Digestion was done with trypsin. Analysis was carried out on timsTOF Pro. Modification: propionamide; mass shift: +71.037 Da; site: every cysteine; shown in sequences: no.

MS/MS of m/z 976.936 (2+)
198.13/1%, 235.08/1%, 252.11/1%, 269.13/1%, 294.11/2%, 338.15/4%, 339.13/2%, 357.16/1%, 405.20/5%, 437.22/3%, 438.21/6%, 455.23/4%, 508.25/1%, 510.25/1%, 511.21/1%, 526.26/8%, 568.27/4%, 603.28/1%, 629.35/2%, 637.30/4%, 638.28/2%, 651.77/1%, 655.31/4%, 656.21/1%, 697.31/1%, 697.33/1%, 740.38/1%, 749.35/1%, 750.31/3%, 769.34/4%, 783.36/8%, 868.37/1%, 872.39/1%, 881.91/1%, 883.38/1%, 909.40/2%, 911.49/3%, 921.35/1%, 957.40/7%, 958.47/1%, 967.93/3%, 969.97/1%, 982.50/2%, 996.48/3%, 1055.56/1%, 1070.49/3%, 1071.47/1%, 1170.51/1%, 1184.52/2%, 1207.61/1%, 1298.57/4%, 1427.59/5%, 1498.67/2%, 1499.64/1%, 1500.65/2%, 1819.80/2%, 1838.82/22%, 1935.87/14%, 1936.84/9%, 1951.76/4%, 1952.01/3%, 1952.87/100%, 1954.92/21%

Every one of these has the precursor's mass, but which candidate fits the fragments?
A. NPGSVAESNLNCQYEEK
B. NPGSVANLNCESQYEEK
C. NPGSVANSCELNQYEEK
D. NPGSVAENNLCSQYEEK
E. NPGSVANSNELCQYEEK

Candidate D: NPGSVAENNLCSQYEEK.

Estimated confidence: 99%
Marked peaks:
* 1952.87 = parent
* 1838.82 = y(16)
* 526.26 = b(6)
* 783.36 = y(6)
* 957.40 = y(7)
* 438.21 = b(5)-NH3
* 405.20 = y(3)
* 1427.59 = y(11)
* 455.23 = b(5)
* 655.31 = b(7)
* 1298.57 = y(10)
* 568.27 = y(4)
* 769.34 = b(8)
* 338.15 = b(4)-H2O
* 637.30 = b(7)-H2O
* 996.48 = b(10)
* 437.22 = b(5)-H2O
* 1070.49 = y(8)
* 967.93 = parent-H2O++
* 1184.52 = y(9)
* 339.13 = b(4)-NH3
* 1498.67 = y(12)
* 638.28 = b(7)-NH3
* 508.25 = b(6)-H2O
* 1170.51 = b(11)
* 269.13 = b(3)
* 883.38 = b(9)